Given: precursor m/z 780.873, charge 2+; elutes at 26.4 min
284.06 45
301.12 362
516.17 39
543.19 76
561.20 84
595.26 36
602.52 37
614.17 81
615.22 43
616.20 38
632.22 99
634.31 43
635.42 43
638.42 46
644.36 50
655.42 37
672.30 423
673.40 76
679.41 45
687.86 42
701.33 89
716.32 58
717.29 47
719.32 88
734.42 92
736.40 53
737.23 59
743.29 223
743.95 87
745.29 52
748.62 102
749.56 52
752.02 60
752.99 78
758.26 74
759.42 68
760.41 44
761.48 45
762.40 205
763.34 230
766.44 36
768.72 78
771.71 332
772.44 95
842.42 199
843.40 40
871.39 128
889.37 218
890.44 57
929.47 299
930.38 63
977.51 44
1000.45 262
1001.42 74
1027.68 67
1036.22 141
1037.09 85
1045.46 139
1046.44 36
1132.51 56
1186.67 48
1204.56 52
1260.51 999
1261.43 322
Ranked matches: {"ASDTWASGIRSQPQG": "99%"}
Mods: none
Intensity explained: 69%
Bonds covered: 11 of 14
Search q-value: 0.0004
Stretches of unproven order: S2-D3, G8-I9, P13-Q14
Peak labels: 1260.51 b12, 672.30 y6, 301.12 y3, 771.71 parent-H2O^2, 1261.43 b12 isotope, 929.47 y9, 1000.45 y10, 743.29 b14^2, 889.37 b9, 842.42 y8, 1045.46 b10, 871.39 b9-H2O, 632.22 b6, 701.33 b7-H2O, 719.32 b7, 561.20 b5, 614.17 b6-H2O, 673.40 y6 isotope, 543.19 b5-H2O, 758.26 b8-H2O, 1001.42 y10 isotope, 930.38 y9 isotope, 890.44 b9 isotope, 1132.51 b11, 745.29 y14^2, 644.36 y12^2, 1186.67 y11, 284.06 y3-NH3, 843.40 y8 isotope, 516.17 y5, 1046.44 b10 isotope

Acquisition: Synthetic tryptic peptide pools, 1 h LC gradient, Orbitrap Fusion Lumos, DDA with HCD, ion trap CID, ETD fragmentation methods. Sample details: run type: standard; material: synthetic tryptic peptide pool. The peptide ions were fragmented by CID. Fragment m/z values are accurate only to about 0.5. These are synthetic peptides, not a digest.